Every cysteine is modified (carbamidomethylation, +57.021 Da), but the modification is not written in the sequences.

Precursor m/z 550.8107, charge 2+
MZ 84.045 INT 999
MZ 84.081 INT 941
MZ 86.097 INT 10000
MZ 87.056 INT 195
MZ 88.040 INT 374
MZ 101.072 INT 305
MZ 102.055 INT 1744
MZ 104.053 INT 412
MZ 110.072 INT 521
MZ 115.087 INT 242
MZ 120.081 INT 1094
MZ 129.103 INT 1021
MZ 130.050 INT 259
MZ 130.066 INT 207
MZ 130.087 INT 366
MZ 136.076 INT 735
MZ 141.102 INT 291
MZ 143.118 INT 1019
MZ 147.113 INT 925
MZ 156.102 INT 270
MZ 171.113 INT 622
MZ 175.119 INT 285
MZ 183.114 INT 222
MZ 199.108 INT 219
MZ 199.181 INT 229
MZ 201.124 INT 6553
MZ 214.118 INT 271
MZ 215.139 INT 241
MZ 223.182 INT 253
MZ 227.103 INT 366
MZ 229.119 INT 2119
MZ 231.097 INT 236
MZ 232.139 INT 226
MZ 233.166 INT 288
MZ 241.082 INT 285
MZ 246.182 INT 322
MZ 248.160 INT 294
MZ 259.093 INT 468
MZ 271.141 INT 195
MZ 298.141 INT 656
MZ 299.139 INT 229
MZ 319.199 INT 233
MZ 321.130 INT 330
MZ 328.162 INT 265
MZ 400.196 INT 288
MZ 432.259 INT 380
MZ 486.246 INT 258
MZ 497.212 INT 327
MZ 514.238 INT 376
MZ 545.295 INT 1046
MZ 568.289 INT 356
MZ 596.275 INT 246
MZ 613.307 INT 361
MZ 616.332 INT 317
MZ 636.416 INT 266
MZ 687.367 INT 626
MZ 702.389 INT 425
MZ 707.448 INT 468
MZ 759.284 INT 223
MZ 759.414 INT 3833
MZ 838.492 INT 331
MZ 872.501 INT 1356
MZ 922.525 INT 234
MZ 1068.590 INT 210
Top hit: DIIGGVNWVK (99%)
Intensity explained: 64%
Bond coverage: 6 of 9
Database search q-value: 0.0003
Protein: D-3-phosphoglycerate dehydrogenase (pdxB, B0MCE6)
Taxon: Anaerostipes caccae
Precursor neutral mass: 1099.607 Da
Order taken from the database: D1-I2, G5-N7
Matched peaks: 86.097 [Imm-L/I], 201.124 [a2+], 759.414 [y7+], 229.119 [b2+], 872.501 [y8+], 129.103 [y1-H2O+], 143.118 [int IG-CO], 84.081 [Imm-K-NH3], 147.113 [y1+], 171.113 [int IG], 702.389 [y6+], 432.259 [y3+], 88.040 [a1+], 130.087 [y1-NH3+], 246.182 [y2+], 400.196 [int VNW], 214.118 [int VN], 328.162 [int GGVN], 271.141 [int GVN], 87.056 [Imm-N]

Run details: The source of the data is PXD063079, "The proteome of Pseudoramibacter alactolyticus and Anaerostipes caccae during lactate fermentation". The study covers Anaerostipes caccae and Pseudoramibacter alactolyticus. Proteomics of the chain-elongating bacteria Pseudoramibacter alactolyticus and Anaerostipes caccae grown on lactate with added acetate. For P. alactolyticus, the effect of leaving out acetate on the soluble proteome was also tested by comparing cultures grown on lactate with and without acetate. Recorded for this sample: material: cells; time: mid-exponential phase. Protease used: trypsin. Instrument: Q Exactive (fragmentation by HCD).